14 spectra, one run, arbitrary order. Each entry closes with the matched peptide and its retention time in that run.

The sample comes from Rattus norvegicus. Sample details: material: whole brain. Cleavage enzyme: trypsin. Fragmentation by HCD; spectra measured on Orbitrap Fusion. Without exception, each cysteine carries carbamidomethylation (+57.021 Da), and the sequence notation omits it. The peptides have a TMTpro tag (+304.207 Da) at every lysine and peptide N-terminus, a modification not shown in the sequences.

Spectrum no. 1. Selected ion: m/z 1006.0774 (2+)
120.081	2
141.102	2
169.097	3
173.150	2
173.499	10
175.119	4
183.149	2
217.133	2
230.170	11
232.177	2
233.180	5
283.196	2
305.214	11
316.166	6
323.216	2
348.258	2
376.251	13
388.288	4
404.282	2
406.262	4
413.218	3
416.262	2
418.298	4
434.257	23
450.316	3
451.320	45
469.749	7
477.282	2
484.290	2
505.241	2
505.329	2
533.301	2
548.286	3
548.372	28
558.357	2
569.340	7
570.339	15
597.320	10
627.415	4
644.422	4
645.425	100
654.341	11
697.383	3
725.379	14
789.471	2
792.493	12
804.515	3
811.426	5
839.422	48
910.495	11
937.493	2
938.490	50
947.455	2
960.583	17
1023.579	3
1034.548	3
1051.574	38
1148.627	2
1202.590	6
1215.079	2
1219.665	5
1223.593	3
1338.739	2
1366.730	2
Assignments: 451.320 [y1 +K], 548.372 [y2 +P], 645.425 [y3 +P], 792.493 [y4 +F], 960.583 [y6 +PA], 434.257 [b1 +E], 597.320 [b2 +Y], 654.341 [b3 +G], 725.379 [b4 +A], 839.422 [b5 +N], 938.490 [b6 +V], 1051.574 [b7 +L], 1148.627 [b8 +P], 1219.665 [b9 +A], 1366.730 [b10 +F], 627.415 [y3-H2O], 1034.548 [b7-NH3], 406.262 [a1], 697.383 [a4], 811.426 [a5], 910.495 [a6], 1023.579 [a7], 1338.739 [a10], 141.102 [PA-CO internal], 169.097 [PA internal], 316.166 [PAF internal], 413.218 [PAFP internal], 120.081 [immonium F], 305.214 [cleaved tag]
Sequence: EYGANVLPAFPPK [99%]
Eluted at 76.3 min

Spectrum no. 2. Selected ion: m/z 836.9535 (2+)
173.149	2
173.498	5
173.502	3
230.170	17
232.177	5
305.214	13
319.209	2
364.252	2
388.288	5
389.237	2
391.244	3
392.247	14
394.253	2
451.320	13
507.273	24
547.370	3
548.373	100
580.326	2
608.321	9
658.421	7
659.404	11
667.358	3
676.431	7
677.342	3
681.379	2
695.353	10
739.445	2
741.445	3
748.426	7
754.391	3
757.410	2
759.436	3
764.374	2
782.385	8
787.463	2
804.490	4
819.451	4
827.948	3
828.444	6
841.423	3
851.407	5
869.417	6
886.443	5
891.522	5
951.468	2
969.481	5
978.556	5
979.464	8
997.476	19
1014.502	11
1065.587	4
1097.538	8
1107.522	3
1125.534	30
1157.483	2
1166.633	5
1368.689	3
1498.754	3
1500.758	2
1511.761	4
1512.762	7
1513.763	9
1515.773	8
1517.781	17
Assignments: 451.320 [y1 +K], 548.373 [y2 +P], 676.431 [y3 +Q], 804.490 [y4 +Q], 891.522 [y5 +S], 978.556 [y6 +S], 1065.587 [y7 +S], 1166.633 [y8 +T], 392.247 [b1 +S], 507.273 [b2 +D], 608.321 [b3 +T], 695.353 [b4 +S], 782.385 [b5 +S], 869.417 [b6 +S], 997.476 [b7 +Q], 1125.534 [b8 +Q], 658.421 [y3-H2O], 659.404 [y3-NH3], 787.463 [y4-NH3], 677.342 [b4-H2O], 764.374 [b5-H2O], 851.407 [b6-H2O], 979.464 [b7-H2O], 1107.522 [b8-H2O], 364.252 [a1], 580.326 [a3], 667.358 [a4], 754.391 [a5], 841.423 [a6], 969.481 [a7], 1097.538 [a8], 827.948 [parent-H2O++], 828.444 [parent-NH3++], 305.214 [cleaved tag]
Sequence: SDTSSSQQPK [99%]
Eluted at 13.5 min

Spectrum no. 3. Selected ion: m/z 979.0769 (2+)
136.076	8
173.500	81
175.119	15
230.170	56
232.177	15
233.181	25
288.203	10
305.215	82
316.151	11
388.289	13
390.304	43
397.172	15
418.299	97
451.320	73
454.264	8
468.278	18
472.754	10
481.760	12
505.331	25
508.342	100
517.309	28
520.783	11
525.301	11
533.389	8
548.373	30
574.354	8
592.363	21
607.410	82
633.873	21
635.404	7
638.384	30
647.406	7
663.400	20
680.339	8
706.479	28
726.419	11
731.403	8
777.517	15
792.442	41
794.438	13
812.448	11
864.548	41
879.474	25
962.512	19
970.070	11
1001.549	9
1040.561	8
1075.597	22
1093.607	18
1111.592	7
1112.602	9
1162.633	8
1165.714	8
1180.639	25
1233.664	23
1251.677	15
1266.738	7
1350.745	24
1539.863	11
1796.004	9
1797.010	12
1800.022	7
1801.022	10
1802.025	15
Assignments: 451.320 [y1 +K], 508.342 [y2 +G], 607.410 [y3 +V], 706.479 [y4 +V], 777.517 [y5 +A], 864.548 [y6 +S], 1165.714 [y9 +STI], 1539.863 [y13], 418.299 [b1 +I], 505.331 [b2 +S], 592.363 [b3 +S], 663.400 [b4 +A], 792.442 [b5 +E], 879.474 [b6 +S], 1093.607 [b8 +TI], 1180.639 [b9 +S], 1251.677 [b10 +A], 1350.745 [b11 +V], 574.354 [b3-H2O], 962.512 [b7-H2O], 1075.597 [b8-H2O], 1162.633 [b9-H2O], 1233.664 [b10-H2O], 390.304 [a1], 635.404 [a4], 970.070 [parent-H2O++], 305.215 [cleaved tag]
Sequence: ISSAESTISAVVGK [99%]
Eluted at 80.2 min

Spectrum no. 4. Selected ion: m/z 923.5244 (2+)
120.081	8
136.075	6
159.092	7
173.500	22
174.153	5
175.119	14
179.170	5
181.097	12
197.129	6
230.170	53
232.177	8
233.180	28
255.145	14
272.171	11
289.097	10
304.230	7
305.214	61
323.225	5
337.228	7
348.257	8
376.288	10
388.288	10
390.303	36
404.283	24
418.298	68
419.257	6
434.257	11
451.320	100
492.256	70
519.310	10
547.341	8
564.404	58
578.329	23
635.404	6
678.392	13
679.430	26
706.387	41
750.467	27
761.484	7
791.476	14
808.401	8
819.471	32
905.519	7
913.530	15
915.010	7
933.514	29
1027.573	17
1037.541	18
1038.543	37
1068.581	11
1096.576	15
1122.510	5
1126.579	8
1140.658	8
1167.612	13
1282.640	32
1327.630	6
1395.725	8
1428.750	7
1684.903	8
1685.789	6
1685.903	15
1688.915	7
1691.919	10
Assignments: 451.320 [y1 +K], 564.404 [y2 +I], 679.430 [y3 +D], 750.467 [y4 +A], 913.530 [y5 +Y], 1027.573 [y6 +N], 1140.658 [y7 +L], 1428.750 [y9 +CQ], 418.298 [b1 +L], 578.329 [b2 +C], 706.387 [b3 +Q], 819.471 [b4 +L], 933.514 [b5 +N], 1096.576 [b6 +Y], 1167.612 [b7 +A], 1282.640 [b8 +D], 1395.725 [b9 +I], 390.303 [a1], 678.392 [a3], 791.476 [a4], 905.519 [a5], 1068.581 [a6], 915.010 [parent-NH3++], 289.097 [CQ internal], 136.075 [immonium Y], 305.214 [cleaved tag]
Sequence: LCQLNYADIK [99%]
Eluted at 65.2 min

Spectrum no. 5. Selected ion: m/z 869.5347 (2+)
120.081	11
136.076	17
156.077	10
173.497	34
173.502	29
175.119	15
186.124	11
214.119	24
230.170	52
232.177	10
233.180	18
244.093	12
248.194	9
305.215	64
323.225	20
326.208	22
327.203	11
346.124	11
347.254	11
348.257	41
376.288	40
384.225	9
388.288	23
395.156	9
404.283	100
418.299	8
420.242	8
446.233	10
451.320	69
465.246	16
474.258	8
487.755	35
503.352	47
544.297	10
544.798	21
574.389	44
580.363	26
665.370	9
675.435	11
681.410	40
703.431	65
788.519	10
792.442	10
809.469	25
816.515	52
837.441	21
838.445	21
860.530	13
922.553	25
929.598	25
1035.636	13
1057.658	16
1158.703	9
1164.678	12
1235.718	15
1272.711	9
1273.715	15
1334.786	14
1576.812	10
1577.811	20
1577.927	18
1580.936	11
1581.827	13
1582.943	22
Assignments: 451.320 [y1 +K], 580.363 [y2 +E], 681.410 [y3 +T], 809.469 [y4 +Q], 922.553 [y5 +L], 1035.636 [y6 +L], 1164.678 [y7 +E], 1235.718 [y8 +A], 1334.786 [y9 +V], 404.283 [b1 +V], 503.352 [b2 +V], 574.389 [b3 +A], 703.431 [b4 +E], 816.515 [b5 +L], 929.598 [b6 +L], 1057.658 [b7 +Q], 1158.703 [b8 +T], 792.442 [y4-NH3], 376.288 [a1], 675.435 [a4], 788.519 [a5], 860.530 [parent-H2O++], 305.215 [cleaved tag]
Sequence: VVAELLQTEK [99%]
Eluted at 82.3 min

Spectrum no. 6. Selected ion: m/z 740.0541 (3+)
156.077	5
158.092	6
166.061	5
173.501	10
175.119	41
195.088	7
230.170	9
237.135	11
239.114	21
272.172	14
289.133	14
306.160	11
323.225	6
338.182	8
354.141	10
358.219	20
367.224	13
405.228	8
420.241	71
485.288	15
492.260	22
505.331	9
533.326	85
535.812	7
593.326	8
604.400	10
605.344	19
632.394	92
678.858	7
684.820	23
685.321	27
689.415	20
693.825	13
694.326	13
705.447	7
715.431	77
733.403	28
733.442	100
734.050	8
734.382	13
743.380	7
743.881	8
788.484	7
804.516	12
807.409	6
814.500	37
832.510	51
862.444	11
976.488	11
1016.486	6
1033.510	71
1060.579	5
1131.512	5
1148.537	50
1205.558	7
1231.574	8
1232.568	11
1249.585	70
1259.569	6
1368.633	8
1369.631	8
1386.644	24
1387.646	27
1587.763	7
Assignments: 175.119 [y1 +R], 306.160 [y2 +M], 405.228 [y3 +V], 492.260 [y4 +S], 605.344 [y5 +L], 733.403 [y6 +Q], 862.444 [y7 +E], 976.488 [y8 +N], 1033.510 [y9 +G], 1148.537 [y10 +D], 1249.585 [y11 +T], 1386.644 [y12 +H], 693.825 [y12++], 420.241 [b1 +D], 533.326 [b2 +L], 632.394 [b3 +V], 733.442 [b4 +T], 832.510 [b5 +V], 485.288 [b6++ +H], 535.812 [b7++ +T], 593.326 [b8++ +D], 678.858 [b10++ +GN], 743.380 [b11++ +E], 807.409 [b12++ +Q], 158.092 [y1-NH3], 289.133 [y2-NH3], 1016.486 [y9-NH3], 1131.512 [y10-NH3], 1231.574 [y11-H2O], 1232.568 [y11-NH3], 1368.633 [y12-H2O], 684.820 [y12-H2O++], 715.431 [b4-H2O], 814.500 [b5-H2O], 505.331 [a2], 604.400 [a3], 705.447 [a4], 804.516 [a5], 734.050 [parent-H2O+++], 734.382 [parent-NH3+++], 237.135 [VH internal], 239.114 [HT internal], 338.182 [TVH internal], 354.141 [HTD internal], 685.321 [y12-H2O++ iso1], 694.326 [y12++ iso1], 743.881 [b11++ iso1], 1369.631 [y12-H2O iso1], 1387.646 [y12 iso1]
Sequence: DLVTVHTDGNEQLSVMR [99%]
Eluted at 47.4 min

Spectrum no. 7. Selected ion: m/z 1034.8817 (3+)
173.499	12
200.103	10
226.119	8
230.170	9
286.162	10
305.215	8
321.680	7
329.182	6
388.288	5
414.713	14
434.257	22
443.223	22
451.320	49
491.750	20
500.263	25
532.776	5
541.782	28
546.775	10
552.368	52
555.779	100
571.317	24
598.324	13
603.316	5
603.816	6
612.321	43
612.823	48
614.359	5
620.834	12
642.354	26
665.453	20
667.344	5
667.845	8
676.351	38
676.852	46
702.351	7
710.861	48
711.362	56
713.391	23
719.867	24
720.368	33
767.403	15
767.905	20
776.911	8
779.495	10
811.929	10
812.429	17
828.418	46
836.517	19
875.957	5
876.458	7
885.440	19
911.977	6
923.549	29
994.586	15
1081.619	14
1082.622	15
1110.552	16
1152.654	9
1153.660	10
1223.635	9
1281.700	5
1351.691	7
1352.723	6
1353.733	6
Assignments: 451.320 [y1 +K], 552.368 [y2 +T], 665.453 [y3 +L], 779.495 [y4 +N], 836.517 [y5 +G], 923.549 [y6 +S], 994.586 [y7 +A], 1081.619 [y8 +S], 1152.654 [y9 +A], 1281.700 [y10 +E], 1352.723 [y11 +A], 434.257 [b1 +E], 571.317 [b2 +H], 286.162 [b2++], 642.354 [b3 +A], 321.680 [b3++], 713.391 [b4 +A], 828.418 [b5 +D], 414.713 [b5++], 885.440 [b6 +G], 443.223 [b6++], 491.750 [b7++ +P], 1110.552 [b8 +Q], 555.779 [b8++], 1223.635 [b9 +L], 612.321 [b9++], 1351.691 [b10 +Q], 676.351 [b10++], 719.867 [b11++ +S], 811.929 [b13++ +LA], 875.957 [b14++ +Q], 546.775 [b8-H2O++], 603.316 [b9-H2O++], 667.344 [b10-H2O++], 710.861 [b11-H2O++], 767.403 [b12-H2O++], 614.359 [a3], 200.103 [AQ internal], 226.119 [PQ internal], 329.182 [LQS internal], 305.215 [cleaved tag], 603.816 [b9-H2O++ iso1], 612.823 [b9++ iso1], 667.845 [b10-H2O++ iso1], 676.852 [b10++ iso1], 711.362 [b11-H2O++ iso1], 720.368 [b11++ iso1], 767.905 [b12-H2O++ iso1], 812.429 [b13++ iso1], 876.458 [b14++ iso1], 1082.622 [y8 iso1], 1153.660 [y9 iso1], 1353.733 [y11 iso1]
Sequence: EHAADGPQLQSLAQAEASASGNLTK [99%]
Eluted at 59.9 min

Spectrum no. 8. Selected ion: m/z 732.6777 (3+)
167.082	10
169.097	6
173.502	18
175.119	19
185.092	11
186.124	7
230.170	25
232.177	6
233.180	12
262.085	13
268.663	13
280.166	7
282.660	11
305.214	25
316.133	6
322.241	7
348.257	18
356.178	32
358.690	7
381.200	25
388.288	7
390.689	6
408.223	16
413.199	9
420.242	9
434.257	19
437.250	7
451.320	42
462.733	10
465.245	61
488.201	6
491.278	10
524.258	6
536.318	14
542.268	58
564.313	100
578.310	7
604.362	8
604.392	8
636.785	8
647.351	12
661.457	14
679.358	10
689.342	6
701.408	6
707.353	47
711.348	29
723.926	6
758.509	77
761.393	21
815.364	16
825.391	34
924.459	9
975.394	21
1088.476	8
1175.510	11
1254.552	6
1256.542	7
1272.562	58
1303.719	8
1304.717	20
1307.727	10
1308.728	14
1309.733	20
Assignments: 175.119 [y1 +R], 542.268 [y4 +HTE], 815.364 [y7 +GTD], 975.394 [y8 +C], 488.201 [y8++], 1088.476 [y9 +L], 1175.510 [y10 +S], 1272.562 [y11 +P], 636.785 [y11++], 465.245 [b1 +C], 564.313 [b2 +V], 711.348 [b3 +M[Oxidation]], 825.391 [b4 +N], 924.459 [b5 +V], 524.258 [y4-H2O], 1254.552 [y11-H2O], 647.351 [b3-CH4SO], 761.393 [b4-CH4SO], 437.250 [a1], 536.318 [a2], 167.082 [PS-H2O internal], 185.092 [PS internal], 262.085 [M[Oxidation]N internal], 305.214 [cleaved tag]
Sequence: CVM[Oxidation]NVPSLCGTDHTER [99%]
Likely co-fragmented peptide: EGSEPPLK/2 at m/z 732.93, with 451.320 [y1], 491.278 [b2], 578.310 [b3], 661.457 [y3], 707.353 [b4], 758.509 [y4]
Eluted at 28.1 min

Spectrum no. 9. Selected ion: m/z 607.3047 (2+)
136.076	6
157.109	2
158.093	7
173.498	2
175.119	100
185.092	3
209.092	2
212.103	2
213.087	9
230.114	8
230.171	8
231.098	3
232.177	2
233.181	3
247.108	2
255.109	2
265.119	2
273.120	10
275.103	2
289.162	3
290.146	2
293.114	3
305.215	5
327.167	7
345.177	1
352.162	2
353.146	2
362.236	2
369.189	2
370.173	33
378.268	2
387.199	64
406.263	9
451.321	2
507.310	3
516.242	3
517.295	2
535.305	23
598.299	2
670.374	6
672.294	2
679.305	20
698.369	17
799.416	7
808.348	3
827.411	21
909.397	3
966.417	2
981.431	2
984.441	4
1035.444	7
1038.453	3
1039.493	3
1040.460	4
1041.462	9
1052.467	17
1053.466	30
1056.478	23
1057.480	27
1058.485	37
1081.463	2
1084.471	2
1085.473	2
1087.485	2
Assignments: 175.119 [y1 +R], 290.146 [y2 +D], 387.199 [y3 +P], 516.242 [y4 +E], 679.305 [y5 +Y], 808.348 [y6 +E], 406.263 [b1 +T], 535.305 [b2 +E], 698.369 [b3 +Y], 827.411 [b4 +E], 1039.493 [b6 +PD], 157.109 [y1-H2O], 158.093 [y1-NH3], 273.120 [y2-NH3], 369.189 [y3-H2O], 370.173 [y3-NH3], 517.295 [b2-H2O], 378.268 [a1], 507.310 [a2], 670.374 [a3], 799.416 [a4], 598.299 [parent-H2O++], 185.092 [PD-CO internal], 213.087 [PD internal], 265.119 [EY-CO internal], 275.103 [EY-H2O internal], 293.114 [EY internal], 136.076 [immonium Y], 305.215 [cleaved tag]
Sequence: TEYEPDR [99%]
Eluted at 14.7 min

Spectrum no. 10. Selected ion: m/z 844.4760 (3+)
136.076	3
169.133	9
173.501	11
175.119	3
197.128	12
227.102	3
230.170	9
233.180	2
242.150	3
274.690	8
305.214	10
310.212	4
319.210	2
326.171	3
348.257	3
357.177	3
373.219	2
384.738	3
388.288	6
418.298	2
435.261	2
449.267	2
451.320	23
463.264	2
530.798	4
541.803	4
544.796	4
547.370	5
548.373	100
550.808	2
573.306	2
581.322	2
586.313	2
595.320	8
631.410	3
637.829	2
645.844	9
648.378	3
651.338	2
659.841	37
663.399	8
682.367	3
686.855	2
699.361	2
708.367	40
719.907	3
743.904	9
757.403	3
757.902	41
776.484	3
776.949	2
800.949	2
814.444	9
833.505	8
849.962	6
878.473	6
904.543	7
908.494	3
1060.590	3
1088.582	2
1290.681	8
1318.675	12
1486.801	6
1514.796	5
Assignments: 451.320 [y1 +K], 548.373 [y2 +P], 274.690 [y2++], 663.399 [y3 +D], 776.484 [y4 +L], 833.505 [y5 +G], 904.543 [y6 +A], 463.264 [b5++], 1088.582 [b6 +Y], 544.796 [b6++], 595.320 [b7++ +T], 1318.675 [b8 +E], 659.841 [b8++], 708.367 [b9++ +P], 1514.796 [b10 +V], 757.902 [b10++], 814.444 [b11++ +I], 849.962 [b12++ +A], 878.473 [b13++ +G], 648.378 [b3-NH3], 373.219 [b4-NH3++], 908.494 [b5-NH3], 586.313 [b7-H2O++], 699.361 [b9-H2O++], 1060.590 [a6], 1290.681 [a8], 1486.801 [a10], 169.133 [PV-CO internal], 197.128 [PV internal], 227.102 [EP internal], 242.150 [IAG internal], 310.212 [PVI internal], 326.171 [EPV internal], 357.177 [AGLD internal], 136.076 [immonium Y], 305.214 [cleaved tag]
Sequence: RFGPYYTEPVIAGLDPK [99%]
Eluted at 76.5 min

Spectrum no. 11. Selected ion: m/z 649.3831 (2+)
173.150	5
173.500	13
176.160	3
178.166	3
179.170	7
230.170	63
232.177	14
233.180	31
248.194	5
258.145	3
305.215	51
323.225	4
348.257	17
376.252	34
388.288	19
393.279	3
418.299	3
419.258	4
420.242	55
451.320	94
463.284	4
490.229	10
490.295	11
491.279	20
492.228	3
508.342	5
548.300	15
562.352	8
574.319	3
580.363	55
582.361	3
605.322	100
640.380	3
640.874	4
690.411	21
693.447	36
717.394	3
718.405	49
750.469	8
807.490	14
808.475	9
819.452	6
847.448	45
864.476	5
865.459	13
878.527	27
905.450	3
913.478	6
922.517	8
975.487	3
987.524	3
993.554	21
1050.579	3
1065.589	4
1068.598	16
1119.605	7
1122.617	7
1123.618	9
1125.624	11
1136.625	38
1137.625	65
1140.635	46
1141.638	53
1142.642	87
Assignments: 451.320 [y1 +K], 580.363 [y2 +E], 693.447 [y3 +I], 750.469 [y4 +G], 807.490 [y5 +G], 878.527 [y6 +A], 420.242 [b1 +D], 491.279 [b2 +A], 548.300 [b3 +G], 605.322 [b4 +G], 718.405 [b5 +I], 847.448 [b6 +E], 562.352 [y2-H2O], 463.284 [a2], 690.411 [a5], 819.452 [a6], 640.380 [parent-H2O++], 640.874 [parent-NH3++], 305.215 [cleaved tag]
Sequence: DAGGIEK [99%]
Eluted at 22.2 min

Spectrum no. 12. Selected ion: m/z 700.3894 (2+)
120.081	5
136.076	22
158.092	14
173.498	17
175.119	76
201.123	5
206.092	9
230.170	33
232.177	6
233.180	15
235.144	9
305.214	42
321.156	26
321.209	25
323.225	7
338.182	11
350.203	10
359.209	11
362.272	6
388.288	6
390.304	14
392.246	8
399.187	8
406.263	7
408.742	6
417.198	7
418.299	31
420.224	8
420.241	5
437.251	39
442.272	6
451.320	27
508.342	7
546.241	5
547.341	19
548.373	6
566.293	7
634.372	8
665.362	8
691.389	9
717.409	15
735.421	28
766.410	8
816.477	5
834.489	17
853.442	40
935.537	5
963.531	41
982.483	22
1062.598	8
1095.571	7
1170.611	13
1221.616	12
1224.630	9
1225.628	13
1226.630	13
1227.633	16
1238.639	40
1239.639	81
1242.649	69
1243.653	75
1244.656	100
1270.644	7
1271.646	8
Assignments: 175.119 [y1 +R], 338.182 [y2 +Y], 437.251 [y3 +V], 566.293 [y4 +E], 665.362 [y5 +V], 766.410 [y6 +T], 853.442 [y7 +S], 982.483 [y8 +E], 418.299 [b1 +L], 547.341 [b2 +E], 634.372 [b3 +S], 735.421 [b4 +T], 834.489 [b5 +V], 963.531 [b6 +E], 1062.598 [b7 +V], 158.092 [y1-NH3], 321.156 [y2-NH3], 420.224 [y3-NH3], 717.409 [b4-H2O], 816.477 [b5-H2O], 390.304 [a1], 935.537 [a6], 691.389 [parent-H2O++], 417.198 [ESTV internal], 136.076 [immonium Y], 305.214 [cleaved tag]
Sequence: LESTVEVYR [99%]
Eluted at 41.6 min

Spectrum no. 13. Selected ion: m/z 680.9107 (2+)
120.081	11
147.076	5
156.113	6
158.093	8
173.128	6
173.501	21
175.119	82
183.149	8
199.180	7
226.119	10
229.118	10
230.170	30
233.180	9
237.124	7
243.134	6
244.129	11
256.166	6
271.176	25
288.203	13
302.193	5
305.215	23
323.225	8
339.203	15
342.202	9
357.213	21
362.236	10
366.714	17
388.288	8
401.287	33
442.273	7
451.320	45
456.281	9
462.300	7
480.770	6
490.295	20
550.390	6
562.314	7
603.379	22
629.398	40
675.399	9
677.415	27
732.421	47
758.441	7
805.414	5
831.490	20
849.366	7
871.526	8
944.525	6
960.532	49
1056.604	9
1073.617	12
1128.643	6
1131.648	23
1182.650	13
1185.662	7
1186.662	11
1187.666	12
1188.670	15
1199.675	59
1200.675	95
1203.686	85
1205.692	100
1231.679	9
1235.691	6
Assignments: 175.119 [y1 +R], 288.203 [y2 +I], 401.287 [y3 +I], 629.398 [y5 +VE], 758.441 [y6 +E], 871.526 [y7 +L], 362.236 [b1 +G], 490.295 [b2 +Q], 603.379 [b3 +L], 732.421 [b4 +E], 831.490 [b5 +V], 960.532 [b6 +E], 1073.617 [b7 +I], 158.093 [y1-NH3], 271.176 [y2-NH3], 462.300 [a2], 342.202 [LEV internal], 305.215 [cleaved tag]
Sequence: GQLEVEIIR [99%]
Eluted at 53.9 min

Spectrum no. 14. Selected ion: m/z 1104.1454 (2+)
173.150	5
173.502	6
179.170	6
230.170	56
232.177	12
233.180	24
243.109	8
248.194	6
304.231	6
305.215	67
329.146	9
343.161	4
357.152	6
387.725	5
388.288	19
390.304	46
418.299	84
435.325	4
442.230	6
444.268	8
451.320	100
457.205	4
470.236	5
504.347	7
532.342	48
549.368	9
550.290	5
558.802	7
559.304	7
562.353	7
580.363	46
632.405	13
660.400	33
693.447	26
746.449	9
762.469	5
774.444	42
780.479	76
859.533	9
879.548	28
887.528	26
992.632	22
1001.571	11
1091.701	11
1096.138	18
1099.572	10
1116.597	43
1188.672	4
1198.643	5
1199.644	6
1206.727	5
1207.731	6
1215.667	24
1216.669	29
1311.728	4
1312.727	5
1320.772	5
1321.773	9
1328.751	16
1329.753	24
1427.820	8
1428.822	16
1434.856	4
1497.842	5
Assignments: 451.320 [y1 +K], 580.363 [y2 +E], 693.447 [y3 +L], 780.479 [y4 +S], 879.548 [y5 +V], 992.632 [y6 +L], 1091.701 [y7 +V], 1206.727 [y8 +D], 1320.772 [y9 +N], 418.299 [b1 +L], 532.342 [b2 +N], 660.400 [b3 +Q], 774.444 [b4 +N], 887.528 [b5 +L], 1001.571 [b6 +N], 1116.597 [b7 +D], 1215.667 [b8 +V], 1328.751 [b9 +L], 1427.820 [b10 +V], 562.353 [y2-H2O], 762.469 [y4-H2O], 1099.572 [b7-NH3], 1198.643 [b8-NH3], 1311.728 [b9-NH3], 390.304 [a1], 504.347 [a2], 632.405 [a3], 746.449 [a4], 859.533 [a5], 243.109 [NQ internal], 329.146 [NDV internal], 343.161 [LND internal], 357.152 [NQN internal], 442.230 [LNDV internal], 457.205 [NLND internal], 470.236 [NQNL internal], 305.215 [cleaved tag], 1199.644 [b8-NH3 iso1], 1207.731 [y8 iso1], 1216.669 [b8 iso1], 1312.727 [b9-NH3 iso1], 1329.753 [b9 iso1]
Sequence: LNQNLNDVLVSLEK [99%]
Eluted at 92.9 min